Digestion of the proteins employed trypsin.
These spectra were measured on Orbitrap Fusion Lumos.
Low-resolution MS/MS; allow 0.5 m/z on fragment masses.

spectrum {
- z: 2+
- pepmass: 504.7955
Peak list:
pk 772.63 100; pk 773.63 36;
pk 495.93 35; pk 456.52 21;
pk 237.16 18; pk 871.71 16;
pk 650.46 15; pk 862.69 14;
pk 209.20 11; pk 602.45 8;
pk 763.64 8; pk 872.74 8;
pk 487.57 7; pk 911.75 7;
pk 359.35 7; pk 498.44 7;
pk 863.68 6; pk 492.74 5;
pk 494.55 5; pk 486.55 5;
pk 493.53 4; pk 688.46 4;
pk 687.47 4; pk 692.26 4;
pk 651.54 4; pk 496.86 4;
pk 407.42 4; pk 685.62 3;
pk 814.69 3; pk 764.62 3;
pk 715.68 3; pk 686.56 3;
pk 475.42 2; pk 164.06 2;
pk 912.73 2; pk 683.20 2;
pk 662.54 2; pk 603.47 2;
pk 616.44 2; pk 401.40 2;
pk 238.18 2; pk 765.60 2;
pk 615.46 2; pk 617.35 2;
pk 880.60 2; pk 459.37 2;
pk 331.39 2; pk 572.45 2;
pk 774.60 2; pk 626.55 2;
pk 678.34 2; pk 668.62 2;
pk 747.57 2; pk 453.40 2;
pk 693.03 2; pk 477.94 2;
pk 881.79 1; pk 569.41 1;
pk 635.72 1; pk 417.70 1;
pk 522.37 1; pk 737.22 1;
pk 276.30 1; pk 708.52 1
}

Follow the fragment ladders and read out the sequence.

The precursor's neutral mass is 1007.576 Da, given m/z 504.7955 and charge 2+.

y fragments, read from the C-terminus, starting with one water and one proton (19.018):
y 359.35: +340.33 = a gap, not read here
y 602.45: +243.10 = tentatively D + K/Q, or E + N, or G + W, or R + S, order unknown
y 715.68: +113.23 = L/I
y 772.63: +56.95 = G
y 871.71: +99.08 = V
From: last y ion; to: whole peptide (MH+); difference: 136.87 = H

b series, read from the N-terminus, starting from a proton (1.007):
b2 237.16: +236.15 = tentatively H + V, order unknown
b4 407.42: +170.26 = tentatively A + V, or G + L/I, order unknown
b 650.46: +243.04 = tentatively D + K/Q, or E + N, or G + W, or R + S, order unknown
b 763.64: +113.18 = L/I
b 862.69: +99.05 = V
Delta (MH+ - H2O - last b): 127.88 = K/Q

Combined: HVGL<243.04>LV(K/Q). These steps give only the mass of each gap. Each L may be isoleucine.

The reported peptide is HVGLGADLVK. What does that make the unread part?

The gap of 243.04 is GAD, calculated 243.086.
Its calculated mass is 1007.576 Da, and the precursor gives 1007.576.

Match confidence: 99%
Explained peaks:
a(2): 209.20
b(2): 237.16
y(3): 359.35
b(4): 407.42
y(4)-H2O: 456.52
p-H2O(2+): 495.93
y(6): 602.45
y(6) isotope: 603.47
b(7): 650.46
b(7) isotope: 651.54
y(7): 715.68
b(8): 763.64
b(8) isotope: 764.62
y(8): 772.63
y(8) isotope: 773.63
b(9): 862.69
b(9) isotope: 863.68
y(9): 871.71
y(9) isotope: 872.74